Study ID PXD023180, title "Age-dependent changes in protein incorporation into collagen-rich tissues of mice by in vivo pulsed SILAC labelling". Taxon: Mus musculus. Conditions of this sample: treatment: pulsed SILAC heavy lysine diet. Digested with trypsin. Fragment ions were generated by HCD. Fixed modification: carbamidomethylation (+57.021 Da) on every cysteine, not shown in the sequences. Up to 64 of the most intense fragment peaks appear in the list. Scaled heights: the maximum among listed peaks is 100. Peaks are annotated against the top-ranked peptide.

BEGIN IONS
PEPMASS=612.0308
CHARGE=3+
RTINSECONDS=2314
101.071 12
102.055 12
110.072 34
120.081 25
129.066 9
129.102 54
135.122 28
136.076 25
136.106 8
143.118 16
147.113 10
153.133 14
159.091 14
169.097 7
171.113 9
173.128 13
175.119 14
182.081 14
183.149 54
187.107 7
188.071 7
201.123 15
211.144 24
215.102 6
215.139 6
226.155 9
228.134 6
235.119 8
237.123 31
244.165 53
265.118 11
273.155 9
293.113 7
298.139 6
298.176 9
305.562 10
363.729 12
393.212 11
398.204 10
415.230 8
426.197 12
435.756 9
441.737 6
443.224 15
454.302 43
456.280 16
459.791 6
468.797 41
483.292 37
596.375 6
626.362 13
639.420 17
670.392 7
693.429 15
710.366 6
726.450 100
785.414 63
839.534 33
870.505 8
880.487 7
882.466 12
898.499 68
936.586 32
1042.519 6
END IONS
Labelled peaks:
a(2): 101.071
b(2): 129.066
y(1)-H2O: 129.102
y(1): 147.113
internal IS-CO: 173.128
internal IP-CO: 183.149
internal VD-CO: 187.107
internal IS: 201.123
internal IP: 211.144
internal VD: 215.102
y(2)-H2O: 226.155
internal NL: 228.134
y(2): 244.165
internal SGK: 273.155
internal PIS: 298.176
y(7)++: 363.729
b(8)++: 393.212
a(5): 415.230
b(5)-NH3: 426.197
b(5): 443.224
y(4): 454.302
internal LKVD: 456.280
y(9)-H2O++: 459.791
y(9)++: 468.797
internal PISGK: 483.292
y(6): 639.420
b(7): 670.392
y(7): 726.450
b(8): 785.414
y(8): 839.534
a(9): 870.505
b(9)-H2O: 880.487
b(9): 898.499
y(9): 936.586
Proposed sequence: AGSNLKVDIPISGKPLPK
Confidence in the match: very high, 99%
Runners-up: n/a
Modifications: none; Elemental formula: C83H144N22O24; Calculated monoisotopic mass: 1833.0724 Da; Mass error: -1.0 ppm; Intensity explained: 68%; Bonds covered: 11 of 17; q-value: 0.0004; Protein's organism: Mus musculus; Neutral mass: 1833.071 Da; Residues the ladder does not order: A1-G2, S3-L5, K6-V7, G13-K14, P15-L16